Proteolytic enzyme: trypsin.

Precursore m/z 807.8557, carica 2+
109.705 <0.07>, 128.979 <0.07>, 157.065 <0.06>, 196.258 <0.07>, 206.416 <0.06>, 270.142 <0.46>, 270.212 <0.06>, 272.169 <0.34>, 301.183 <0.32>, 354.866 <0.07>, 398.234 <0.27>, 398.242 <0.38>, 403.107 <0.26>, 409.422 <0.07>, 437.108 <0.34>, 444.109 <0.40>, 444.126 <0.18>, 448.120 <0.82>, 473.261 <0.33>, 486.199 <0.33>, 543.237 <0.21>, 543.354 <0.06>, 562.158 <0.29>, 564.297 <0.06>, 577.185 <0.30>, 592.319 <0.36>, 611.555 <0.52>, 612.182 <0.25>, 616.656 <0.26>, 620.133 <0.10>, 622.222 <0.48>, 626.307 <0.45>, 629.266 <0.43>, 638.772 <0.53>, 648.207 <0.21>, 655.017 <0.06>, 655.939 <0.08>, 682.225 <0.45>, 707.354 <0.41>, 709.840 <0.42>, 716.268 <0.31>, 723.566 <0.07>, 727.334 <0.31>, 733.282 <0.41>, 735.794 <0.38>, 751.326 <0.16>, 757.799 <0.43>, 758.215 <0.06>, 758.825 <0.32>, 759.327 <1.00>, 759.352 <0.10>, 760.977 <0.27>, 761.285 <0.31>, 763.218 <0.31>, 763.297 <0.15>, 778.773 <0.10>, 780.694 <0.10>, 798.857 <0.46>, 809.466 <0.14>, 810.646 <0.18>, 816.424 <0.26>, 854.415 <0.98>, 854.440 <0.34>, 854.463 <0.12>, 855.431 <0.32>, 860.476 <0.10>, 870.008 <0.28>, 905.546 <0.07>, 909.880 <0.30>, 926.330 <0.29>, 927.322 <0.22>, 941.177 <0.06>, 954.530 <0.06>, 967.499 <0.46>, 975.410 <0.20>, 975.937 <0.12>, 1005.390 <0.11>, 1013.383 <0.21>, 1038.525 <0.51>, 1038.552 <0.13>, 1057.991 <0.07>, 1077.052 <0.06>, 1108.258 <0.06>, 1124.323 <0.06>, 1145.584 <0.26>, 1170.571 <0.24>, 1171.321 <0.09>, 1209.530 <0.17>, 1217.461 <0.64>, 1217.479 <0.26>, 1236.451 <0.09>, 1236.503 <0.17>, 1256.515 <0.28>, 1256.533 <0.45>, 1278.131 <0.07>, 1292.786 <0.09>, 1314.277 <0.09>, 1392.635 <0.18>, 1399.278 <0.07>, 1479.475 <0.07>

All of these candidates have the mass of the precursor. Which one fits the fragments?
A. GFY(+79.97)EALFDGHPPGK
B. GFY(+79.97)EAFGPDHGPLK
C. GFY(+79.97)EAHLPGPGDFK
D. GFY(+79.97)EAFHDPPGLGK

The answer is A. Matches among the b and y ions: 11 for A, 4 for B, 4 for C and 4 for D.

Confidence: very strong, 99%
Ions assigned: 301.183 (y3); 398.242 (y4); 448.120 (b3); 592.319 (y6); 648.207 (b5); 707.354 (y7); 761.285 (b6); 798.857 (precursor-H2O^2); 854.415 (y8); 967.499 (y9); 1005.390 (b8-H2O); 1038.525 (y10); 1217.461 (b10)